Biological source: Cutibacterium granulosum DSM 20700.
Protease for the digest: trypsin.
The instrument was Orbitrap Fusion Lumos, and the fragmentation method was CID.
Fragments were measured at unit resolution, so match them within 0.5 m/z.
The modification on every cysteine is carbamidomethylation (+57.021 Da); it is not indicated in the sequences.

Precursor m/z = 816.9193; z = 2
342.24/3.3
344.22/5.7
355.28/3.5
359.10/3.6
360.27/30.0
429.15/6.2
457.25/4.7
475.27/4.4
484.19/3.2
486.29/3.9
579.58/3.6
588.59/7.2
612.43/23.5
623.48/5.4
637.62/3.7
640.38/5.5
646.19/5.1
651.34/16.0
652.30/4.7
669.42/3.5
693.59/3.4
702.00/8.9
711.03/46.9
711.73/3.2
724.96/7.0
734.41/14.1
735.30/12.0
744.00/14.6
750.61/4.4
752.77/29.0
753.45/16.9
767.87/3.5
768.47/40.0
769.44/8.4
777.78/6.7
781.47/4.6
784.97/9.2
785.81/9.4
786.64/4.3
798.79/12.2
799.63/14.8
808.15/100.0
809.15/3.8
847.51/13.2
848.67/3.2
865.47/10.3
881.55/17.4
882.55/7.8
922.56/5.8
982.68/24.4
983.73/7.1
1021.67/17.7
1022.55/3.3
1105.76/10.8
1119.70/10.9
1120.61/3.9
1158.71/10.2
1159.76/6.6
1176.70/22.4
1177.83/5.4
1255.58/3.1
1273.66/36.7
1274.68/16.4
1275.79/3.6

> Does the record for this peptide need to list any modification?
No, there is none to report.

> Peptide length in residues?
It has 15 residues.

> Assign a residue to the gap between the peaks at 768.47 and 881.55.
Here the gap is 113.08, a match for leucine or isoleucine (L/I) with its residue mass of 113.08.

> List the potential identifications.
PDMIGHTIGVHDGRK
Assignment confidence: 0.99
Lower-ranked matches: none

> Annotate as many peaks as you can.
- 808.15: parent-H2O++
- 711.03: y(13)++
- 768.47: y(7)
- 1273.66: b(12)
- 360.27: y(3)
- 982.68: y(9)
- 612.43: y(5)
- 1176.70: y(11)
- 1021.67: b(10)
- 881.55: y(8)
- 1274.68: b(12) isotope
- 651.34: b(6)
- 744.00: b(14)++
- 734.41: b(7)-H2O
- 847.51: b(8)-H2O
- 1119.70: y(10)
- 865.47: b(8)
- 1158.71: b(11) or y(11)-H2O
- 702.00: y(13)-H2O++
- 769.44: y(7) isotope
- 882.55: y(8) isotope
- 983.73: y(9) isotope
- 922.56: b(9)
- 344.22: b(3)
- 623.48: a(6)
- 1177.83: y(11) isotope
- 457.25: b(4)
- 652.30: b(6) isotope
- 475.27: y(4)
- 486.29: a(5)
- 1120.61: y(10) isotope
- 1022.55: b(10) isotope
- 342.24: y(3)-H2O
- 848.67: b(8)-H2O isotope
- 1255.58: b(12)-H2O

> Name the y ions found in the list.
y3, y4, y5, y7, y8, y9, y10, y11 and y13.